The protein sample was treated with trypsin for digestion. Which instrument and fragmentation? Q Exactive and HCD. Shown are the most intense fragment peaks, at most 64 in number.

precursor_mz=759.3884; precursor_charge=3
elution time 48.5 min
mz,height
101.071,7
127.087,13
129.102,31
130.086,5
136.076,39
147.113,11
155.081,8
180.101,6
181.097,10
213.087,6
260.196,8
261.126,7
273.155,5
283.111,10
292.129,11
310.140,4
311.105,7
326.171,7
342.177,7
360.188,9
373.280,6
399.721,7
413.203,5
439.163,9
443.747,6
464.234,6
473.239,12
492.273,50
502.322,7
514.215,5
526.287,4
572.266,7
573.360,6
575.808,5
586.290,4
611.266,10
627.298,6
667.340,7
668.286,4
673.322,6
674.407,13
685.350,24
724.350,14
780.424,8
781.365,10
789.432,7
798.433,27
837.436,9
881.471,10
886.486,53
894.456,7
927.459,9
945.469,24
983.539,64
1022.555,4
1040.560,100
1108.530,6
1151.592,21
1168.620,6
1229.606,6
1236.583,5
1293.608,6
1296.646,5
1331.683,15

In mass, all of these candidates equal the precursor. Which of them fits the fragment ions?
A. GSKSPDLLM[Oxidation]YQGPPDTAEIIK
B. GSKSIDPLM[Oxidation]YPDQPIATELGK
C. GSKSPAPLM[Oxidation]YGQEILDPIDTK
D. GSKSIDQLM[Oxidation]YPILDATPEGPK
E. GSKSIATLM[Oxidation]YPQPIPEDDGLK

The answer is GSKSPDLLM[Oxidation]YQGPPDTAEIIK, option A. Compare the matched b and y ions: 25 for A, 11 for B, 3 for C, 7 for D and 4 for E.

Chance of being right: 99%
What each peak is:
mz,ion
147.113,y1+ +K
260.196,y2+ +I
373.280,y3+ +I
502.322,y4+ +E
573.360,y5+ +A
674.407,y6+ +T
789.432,y7+ +D
886.486,y8+ +P
443.747,y8++
983.539,y9+ +P
492.273,y9++
1040.560,y10+ +G
1168.620,y11+ +Q
1331.683,y12+ +Y
273.155,b3+ +GSK
360.188,b4+ +S
572.266,b6+ +PD
685.350,b7+ +L
798.433,b8+ +L
399.721,b8++
945.469,b9+ +M[Oxidation]
473.239,b9++
1108.530,b10+ +Y
1236.583,b11+ +Q
1293.608,b12+ +G
129.102,y1-H2O+
130.086,y1-NH3+
1022.555,y10-H2O+
1151.592,y11-NH3+
575.808,y11-H2O++
342.177,b4-H2O+
667.340,b7-H2O+
780.424,b8-H2O+
881.471,b9-CH4SO+
927.459,b9-H2O+
464.234,b9-H2O++
1229.606,b12-CH4SO+
127.087,internal-GP-CO
155.081,internal-GP
213.087,internal-PD
261.126,internal-LM[Oxidation]
283.111,internal-M[Oxidation]Y-CO
292.129,internal-YQ
310.140,internal-PPD
311.105,internal-M[Oxidation]Y
326.171,internal-PDL
413.203,internal-SPDL
439.163,internal-M[Oxidation]YQ
514.215,internal-PDTAE
586.290,internal-PDLLM[Oxidation]
611.266,internal-PPDTAE
627.298,internal-PDTAEI
101.071,immonium Q
136.076,immonium Y